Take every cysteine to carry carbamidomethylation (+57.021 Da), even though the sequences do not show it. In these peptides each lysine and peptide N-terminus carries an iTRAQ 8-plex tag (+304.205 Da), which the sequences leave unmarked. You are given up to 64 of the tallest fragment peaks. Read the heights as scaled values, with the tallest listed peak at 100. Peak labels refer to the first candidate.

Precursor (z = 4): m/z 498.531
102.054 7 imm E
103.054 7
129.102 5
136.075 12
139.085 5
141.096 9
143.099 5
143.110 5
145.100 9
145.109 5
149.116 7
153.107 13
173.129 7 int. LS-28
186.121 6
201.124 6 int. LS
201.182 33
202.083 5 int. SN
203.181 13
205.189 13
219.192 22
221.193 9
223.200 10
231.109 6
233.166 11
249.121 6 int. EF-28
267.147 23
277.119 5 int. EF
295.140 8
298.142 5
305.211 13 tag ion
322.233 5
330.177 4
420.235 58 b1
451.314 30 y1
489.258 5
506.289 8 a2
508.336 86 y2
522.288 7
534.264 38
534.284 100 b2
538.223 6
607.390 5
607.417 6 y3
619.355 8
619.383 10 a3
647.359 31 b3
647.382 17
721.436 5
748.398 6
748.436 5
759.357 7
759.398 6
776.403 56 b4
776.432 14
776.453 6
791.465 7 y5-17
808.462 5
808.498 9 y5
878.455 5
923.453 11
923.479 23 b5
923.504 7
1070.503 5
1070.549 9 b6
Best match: DNLEFFLSNVGK (confident)
Chemical formula: C77[13C]14H143N21[15N]2O26 | Calculated monoisotopic mass: 1990.0985 Da | Intensity explained: 53% | Cleavages seen: 10 of 11 | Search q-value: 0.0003 | Observed mass: 1990.095 Da | Stretches of unproven order: S8-N9

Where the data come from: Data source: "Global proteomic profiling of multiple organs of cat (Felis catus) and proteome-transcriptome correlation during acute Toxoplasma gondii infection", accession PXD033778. The material is from Felis catus. The sample: time: 7 days post-infection. Proteolysis was carried out with trypsin. Source instrument: TripleTOF 5600.